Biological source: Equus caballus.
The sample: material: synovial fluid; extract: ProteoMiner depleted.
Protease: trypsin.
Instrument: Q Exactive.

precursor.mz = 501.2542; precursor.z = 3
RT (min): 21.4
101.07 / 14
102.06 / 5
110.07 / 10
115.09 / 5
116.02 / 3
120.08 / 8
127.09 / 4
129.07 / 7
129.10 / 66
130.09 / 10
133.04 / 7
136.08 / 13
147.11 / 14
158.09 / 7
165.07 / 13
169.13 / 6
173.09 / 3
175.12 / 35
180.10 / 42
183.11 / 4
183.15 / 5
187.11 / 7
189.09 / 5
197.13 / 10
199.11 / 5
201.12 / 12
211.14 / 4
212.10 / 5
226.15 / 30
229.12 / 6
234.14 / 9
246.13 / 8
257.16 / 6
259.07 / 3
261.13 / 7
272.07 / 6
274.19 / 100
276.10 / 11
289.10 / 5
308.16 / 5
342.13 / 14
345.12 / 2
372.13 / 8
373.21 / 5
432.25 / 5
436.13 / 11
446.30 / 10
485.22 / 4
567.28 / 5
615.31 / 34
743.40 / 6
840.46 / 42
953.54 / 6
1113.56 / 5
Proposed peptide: IM(ox)QC(cam)LPKPEDVR
Probability: 0.99
Modified residues: oxidation on M2 and carbamidomethylation on C4; Monoisotopic mass: 1500.7429 Da; Mass error: -1.4 ppm; Cleavages seen: 7 of 11; Taxon: Equus caballus; Order not fixed by the main ion series: I1-M2, Q3-C4, P8-D10
Identified fragments: y2 at 274.19; y7 at 840.46; y1 at 175.12; y5 at 615.31; Imm-Q at 101.07; PED internal at 342.13; M(ox)QC(cam) internal at 436.13; b2-CH4SO at 197.13; y1-NH3 at 158.09; b2 at 261.13; Imm-C(cam) at 133.04; y2-NH3 at 257.16; y8 at 953.54; y6 at 743.40; PKPED internal at 567.28; Imm-E at 102.06; y5++ at 308.16; b4-CH4SO at 485.22